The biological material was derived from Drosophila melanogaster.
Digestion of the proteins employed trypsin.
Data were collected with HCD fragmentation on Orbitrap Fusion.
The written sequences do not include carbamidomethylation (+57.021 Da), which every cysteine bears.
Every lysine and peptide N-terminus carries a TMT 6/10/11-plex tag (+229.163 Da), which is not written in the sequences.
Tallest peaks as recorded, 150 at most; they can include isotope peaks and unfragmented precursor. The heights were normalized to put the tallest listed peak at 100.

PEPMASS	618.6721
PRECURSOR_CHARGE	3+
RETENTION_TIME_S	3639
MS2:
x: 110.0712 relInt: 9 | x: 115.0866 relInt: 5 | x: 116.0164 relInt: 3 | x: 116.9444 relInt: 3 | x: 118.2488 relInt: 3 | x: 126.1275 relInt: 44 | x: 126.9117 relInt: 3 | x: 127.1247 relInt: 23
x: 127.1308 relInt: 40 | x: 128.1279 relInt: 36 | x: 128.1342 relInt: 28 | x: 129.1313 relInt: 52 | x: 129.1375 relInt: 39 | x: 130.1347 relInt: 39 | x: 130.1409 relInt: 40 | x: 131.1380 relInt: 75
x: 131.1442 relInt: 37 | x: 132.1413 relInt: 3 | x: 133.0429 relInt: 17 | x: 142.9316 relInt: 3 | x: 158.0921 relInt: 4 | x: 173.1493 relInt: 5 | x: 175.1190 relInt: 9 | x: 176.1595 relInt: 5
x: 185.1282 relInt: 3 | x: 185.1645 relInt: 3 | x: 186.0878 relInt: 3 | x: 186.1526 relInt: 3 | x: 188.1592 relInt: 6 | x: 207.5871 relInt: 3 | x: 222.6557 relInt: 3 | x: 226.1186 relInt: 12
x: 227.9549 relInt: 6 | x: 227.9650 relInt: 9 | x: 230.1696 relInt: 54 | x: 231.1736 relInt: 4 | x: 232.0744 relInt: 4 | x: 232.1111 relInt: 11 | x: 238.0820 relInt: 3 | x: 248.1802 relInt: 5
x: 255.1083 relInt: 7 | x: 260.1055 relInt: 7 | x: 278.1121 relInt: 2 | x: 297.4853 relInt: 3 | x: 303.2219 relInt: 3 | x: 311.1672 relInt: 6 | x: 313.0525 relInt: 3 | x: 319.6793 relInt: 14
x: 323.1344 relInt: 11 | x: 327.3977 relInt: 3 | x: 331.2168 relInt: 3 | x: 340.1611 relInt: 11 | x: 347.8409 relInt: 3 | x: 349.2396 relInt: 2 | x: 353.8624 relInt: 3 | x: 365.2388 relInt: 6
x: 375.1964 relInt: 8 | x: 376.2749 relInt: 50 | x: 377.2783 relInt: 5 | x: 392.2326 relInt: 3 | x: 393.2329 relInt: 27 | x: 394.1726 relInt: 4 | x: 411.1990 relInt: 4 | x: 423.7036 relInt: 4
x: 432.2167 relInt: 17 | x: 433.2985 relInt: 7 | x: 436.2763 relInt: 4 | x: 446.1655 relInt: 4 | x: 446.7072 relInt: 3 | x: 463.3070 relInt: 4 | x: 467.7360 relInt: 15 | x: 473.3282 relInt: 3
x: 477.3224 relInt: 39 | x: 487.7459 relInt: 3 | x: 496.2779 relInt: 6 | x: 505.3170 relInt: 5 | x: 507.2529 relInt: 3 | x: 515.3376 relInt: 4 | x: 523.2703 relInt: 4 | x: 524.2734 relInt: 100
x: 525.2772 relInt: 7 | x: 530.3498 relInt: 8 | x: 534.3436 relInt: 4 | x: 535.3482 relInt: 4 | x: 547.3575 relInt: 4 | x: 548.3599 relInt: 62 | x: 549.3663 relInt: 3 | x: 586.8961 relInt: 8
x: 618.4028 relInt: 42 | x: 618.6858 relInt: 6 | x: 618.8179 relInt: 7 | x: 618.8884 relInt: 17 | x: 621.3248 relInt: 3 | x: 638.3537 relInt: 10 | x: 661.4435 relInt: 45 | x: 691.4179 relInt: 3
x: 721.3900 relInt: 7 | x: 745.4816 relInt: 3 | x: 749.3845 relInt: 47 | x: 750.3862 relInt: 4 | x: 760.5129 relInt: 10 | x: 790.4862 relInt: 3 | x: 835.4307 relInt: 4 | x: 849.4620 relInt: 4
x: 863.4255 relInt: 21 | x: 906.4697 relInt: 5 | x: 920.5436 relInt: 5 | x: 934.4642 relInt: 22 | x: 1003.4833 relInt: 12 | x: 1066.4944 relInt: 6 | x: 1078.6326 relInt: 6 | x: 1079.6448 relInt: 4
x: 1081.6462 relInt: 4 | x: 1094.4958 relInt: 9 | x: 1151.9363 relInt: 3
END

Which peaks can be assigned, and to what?
376.27 y1, 477.32 y2, 548.36 y3, 661.44 y4, 760.51 y5, 920.54 y6, 393.23 b1, 524.27 b2, 621.32 b3, 749.38 b4, 863.43 b5, 934.46 b6, 1094.50 b7, 530.35 y3-H2O, 365.24 a1, 496.28 a2, 721.39 a4, 835.43 a5, 906.47 a6, 1066.49 a7, 158.09 internal NA-CO, 185.13 internal IA, 186.09 internal NA, 226.12 internal PQ, 232.07 internal AC, 232.11 internal CV-CO, 260.11 internal CV, 340.16 internal PQN, 411.20 internal PQNA, 133.04 immonium C(cam), 230.17 cleaved tag, 126.13 reporter ion, 127.12 reporter ion, 127.13 reporter ion, 128.13 reporter ion, 128.13 reporter ion, 129.13 reporter ion, 129.14 reporter ion, 130.13 reporter ion, 130.14 reporter ion, 131.14 reporter ion, 131.14 reporter ion, 132.14 reporter ion M+1, 231.17 cleaved tag M+1, 377.28 y1 M+1, 525.28 b2 M+1, 549.37 y3 M+1, 750.39 b4 M+1

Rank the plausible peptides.
1) YMPQNACVIATK	high

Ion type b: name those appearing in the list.
b1, b2, b3, b4, b5, b6 and b7.

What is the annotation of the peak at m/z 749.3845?
It is b4 at m/z 749.3845: the first 4 residues (YMPQ), charge 1+.

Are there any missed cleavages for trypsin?
It has none.

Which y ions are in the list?
y1, y2, y3, y4, y5 and y6.